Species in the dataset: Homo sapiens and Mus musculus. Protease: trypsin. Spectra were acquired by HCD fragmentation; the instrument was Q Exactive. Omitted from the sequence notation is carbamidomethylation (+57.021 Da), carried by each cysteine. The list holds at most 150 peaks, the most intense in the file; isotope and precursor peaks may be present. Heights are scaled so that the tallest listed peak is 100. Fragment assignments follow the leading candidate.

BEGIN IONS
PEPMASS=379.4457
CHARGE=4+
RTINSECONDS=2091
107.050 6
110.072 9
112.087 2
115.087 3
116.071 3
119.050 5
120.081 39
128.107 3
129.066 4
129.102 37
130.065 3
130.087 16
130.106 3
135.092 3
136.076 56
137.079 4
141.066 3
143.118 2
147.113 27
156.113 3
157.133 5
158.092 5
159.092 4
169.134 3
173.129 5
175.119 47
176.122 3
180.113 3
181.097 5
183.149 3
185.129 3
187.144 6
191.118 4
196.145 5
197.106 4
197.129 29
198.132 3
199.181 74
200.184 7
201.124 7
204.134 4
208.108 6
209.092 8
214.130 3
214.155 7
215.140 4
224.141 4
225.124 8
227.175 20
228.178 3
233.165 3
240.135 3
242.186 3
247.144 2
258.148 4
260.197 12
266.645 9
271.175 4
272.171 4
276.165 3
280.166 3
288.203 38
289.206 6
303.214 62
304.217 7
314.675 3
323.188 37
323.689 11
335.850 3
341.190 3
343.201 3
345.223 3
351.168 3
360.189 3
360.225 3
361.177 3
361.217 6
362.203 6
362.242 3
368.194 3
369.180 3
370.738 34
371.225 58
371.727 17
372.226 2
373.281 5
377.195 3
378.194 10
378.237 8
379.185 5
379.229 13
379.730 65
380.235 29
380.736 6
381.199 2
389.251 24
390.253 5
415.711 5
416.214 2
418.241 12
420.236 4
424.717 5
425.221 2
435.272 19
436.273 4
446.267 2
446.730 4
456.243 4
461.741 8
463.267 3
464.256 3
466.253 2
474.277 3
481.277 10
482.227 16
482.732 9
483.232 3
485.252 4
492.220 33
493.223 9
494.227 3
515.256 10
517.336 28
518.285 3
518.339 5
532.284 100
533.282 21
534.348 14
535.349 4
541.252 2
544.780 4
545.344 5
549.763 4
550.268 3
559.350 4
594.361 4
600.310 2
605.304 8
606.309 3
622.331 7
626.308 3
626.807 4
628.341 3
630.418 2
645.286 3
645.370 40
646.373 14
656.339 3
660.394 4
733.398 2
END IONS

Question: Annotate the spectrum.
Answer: 175.119: y(1); 288.203: y(2); 389.251: y(3); 214.130: b(2); 377.195: b(3); 492.220: b(4); 605.304: b(5); 733.398: b(6); 424.717: b(7) 2+; 482.227: b(8) 2+; 158.092: y(1)-NH3; 271.175: y(2)-NH3; 446.730: y(7)-H2O 2+; 197.106: b(2)-NH3; 415.711: b(7)-H2O 2+; 112.087: imm R-NH3; 136.076: imm Y; 137.079: imm Y isotope; 176.122: y(1) isotope; 289.206: y(2) isotope; 390.253: y(3) isotope; 416.214: b(7)-H2O 2+ isotope; 425.221: b(7) 2+ isotope; 482.732: b(8) 2+ isotope; 483.232: b(8) 2+ 2nd isotope; 493.223: b(4) isotope; 494.227: b(4) 2nd isotope; 606.309: b(5) isotope

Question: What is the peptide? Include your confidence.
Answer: GRYDIKDDYTLR (99%)

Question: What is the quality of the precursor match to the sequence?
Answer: The computed m/z is 379.4454; the error is therefore +0.8 ppm.

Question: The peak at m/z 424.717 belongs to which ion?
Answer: m/z 424.717 is due to b(7) 2+, that is, the first 7 residues (GRYDIKD), charge 2+.

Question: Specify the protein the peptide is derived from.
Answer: Roundabout homolog 2 (ROBO2, Q9HCK4, Homo sapiens), residues 268 to 279 (not unique: other genes encoding it, 1).